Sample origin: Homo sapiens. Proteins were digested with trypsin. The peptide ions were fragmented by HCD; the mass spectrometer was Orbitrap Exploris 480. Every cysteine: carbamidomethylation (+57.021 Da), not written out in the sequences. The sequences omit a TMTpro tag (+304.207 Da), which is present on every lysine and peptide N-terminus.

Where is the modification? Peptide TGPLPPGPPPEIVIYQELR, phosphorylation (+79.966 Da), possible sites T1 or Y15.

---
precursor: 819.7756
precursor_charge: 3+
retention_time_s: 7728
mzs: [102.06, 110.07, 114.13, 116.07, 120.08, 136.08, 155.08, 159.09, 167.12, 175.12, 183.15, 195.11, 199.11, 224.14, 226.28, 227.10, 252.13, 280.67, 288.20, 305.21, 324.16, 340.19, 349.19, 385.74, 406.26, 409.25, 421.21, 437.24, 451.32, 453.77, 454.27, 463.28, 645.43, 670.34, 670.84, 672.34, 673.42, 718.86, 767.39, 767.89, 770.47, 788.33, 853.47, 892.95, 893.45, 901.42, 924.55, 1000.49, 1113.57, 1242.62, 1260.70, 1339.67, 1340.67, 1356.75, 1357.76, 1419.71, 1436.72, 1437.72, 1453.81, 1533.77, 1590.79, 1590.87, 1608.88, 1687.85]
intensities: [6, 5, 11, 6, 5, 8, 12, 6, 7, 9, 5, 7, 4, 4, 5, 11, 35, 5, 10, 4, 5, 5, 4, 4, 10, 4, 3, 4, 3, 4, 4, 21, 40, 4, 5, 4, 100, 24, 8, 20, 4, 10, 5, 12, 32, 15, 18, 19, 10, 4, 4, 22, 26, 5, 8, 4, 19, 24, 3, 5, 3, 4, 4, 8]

Agreement with b4+ at 673.42, y11++ at 718.86 and y10+ at 1339.67 is found for Y15 but not for T1. Y15 carries the modification: TGPLPPGPPPEIVIY(ph)QELR.

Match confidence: near certain, 99%
Matched peaks:
m/z 673.42: b4+
m/z 645.43: a4+
m/z 252.13: PPG internal
m/z 1340.67: y10+ M+1
m/z 1437.72: y11+ M+1
m/z 718.86: y11++
m/z 1339.67: y10+
m/z 463.28: b2+
m/z 1000.49: y7+
m/z 1436.72: y11+
m/z 924.55: b7+
m/z 901.42: y6+
m/z 155.08: GP internal
m/z 892.95: y15++
m/z 227.10: PE internal
m/z 1113.57: y8+
m/z 406.26: b1+
m/z 288.20: y2+
m/z 788.33: y5+
m/z 175.12: y1+
m/z 1687.85: y14+
m/z 767.39: y12++
m/z 136.08: immonium Y
m/z 195.11: PP internal
m/z 167.12: PP-CO internal
m/z 102.06: immonium E
m/z 670.84: y10++ M+1
m/z 1533.77: y12+
m/z 340.19: PEI internal
m/z 324.16: PPE internal
m/z 199.11: PE-CO internal
m/z 670.34: y10++
m/z 437.24: PPEI internal
m/z 305.21: tag ion
m/z 770.47: b5+
m/z 1242.62: y9+
m/z 349.19: PPGP internal
m/z 1590.79: y13+
m/z 421.21: PPPE internal